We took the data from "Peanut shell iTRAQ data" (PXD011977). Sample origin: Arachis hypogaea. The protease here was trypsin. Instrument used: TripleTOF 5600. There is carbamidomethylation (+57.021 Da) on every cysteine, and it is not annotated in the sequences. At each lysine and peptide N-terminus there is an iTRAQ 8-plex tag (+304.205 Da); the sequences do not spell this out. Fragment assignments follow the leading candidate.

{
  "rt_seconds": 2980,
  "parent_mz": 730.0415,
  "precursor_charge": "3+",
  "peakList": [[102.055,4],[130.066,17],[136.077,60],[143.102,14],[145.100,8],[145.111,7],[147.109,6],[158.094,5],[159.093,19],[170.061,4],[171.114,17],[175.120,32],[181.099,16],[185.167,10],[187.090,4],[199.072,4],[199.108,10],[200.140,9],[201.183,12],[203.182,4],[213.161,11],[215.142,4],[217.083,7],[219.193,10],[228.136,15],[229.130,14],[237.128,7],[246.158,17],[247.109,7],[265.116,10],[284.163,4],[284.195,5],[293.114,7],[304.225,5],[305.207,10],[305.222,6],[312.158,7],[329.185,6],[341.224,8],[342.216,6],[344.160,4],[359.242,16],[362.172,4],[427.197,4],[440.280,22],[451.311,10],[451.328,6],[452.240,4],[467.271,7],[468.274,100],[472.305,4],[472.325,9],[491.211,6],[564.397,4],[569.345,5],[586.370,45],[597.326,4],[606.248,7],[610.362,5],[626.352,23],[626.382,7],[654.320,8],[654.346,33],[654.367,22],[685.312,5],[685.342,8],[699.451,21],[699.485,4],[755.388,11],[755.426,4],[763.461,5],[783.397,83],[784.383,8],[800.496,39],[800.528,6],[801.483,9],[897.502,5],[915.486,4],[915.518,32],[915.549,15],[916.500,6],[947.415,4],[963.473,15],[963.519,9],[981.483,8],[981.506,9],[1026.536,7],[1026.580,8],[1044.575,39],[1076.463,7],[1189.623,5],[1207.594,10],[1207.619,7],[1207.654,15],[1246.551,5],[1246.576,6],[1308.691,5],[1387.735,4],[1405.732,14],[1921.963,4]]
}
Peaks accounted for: 468.274: b1, 783.397: b3, 136.077: imm. Y, 586.370: y5, 800.496: y7, 1044.575: y9, 654.346: b2, 915.518: y8, 175.120: y1, 626.352: a2, 440.280: a1, 699.451: y6, 159.093: imm. W, 246.158: y2, 171.114: internal-PT-CO, 359.242: y3, 181.099: internal-PT-H2O, 963.473: b5-H2O, 228.136: internal-LN, 1405.732: y12, 229.130: y2-NH3, 755.388: a3, 199.108: internal-PT, 265.116: internal-TY, 200.140: internal-LN-CO, 472.325: y4, 981.506: b5, 1207.619: y10, 293.114: internal-YE, 217.083: internal-DT, 247.109: internal-TY-H2O, 342.216: y3-NH3, 491.211: internal-EPTY, 1308.691: y11, 569.345: y5-NH3, 897.502: y8-H2O, 158.094: y1-NH3, 1189.623: y10-H2O, 102.055: imm. E, 199.072: internal-DT-H2O, 362.172: internal-PTY, 344.160: internal-PTY-H2O, 1387.735: y12-H2O
ID: YWEPTYEDTLNLIAR, probability 0.99
Modifications: only the fixed ones
Chemical formula: C94[13C]7H150N23[15N]O30
Error: -5.9 ppm
Intensity explained: 66%
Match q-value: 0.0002
Observed mass: 2187.103 Da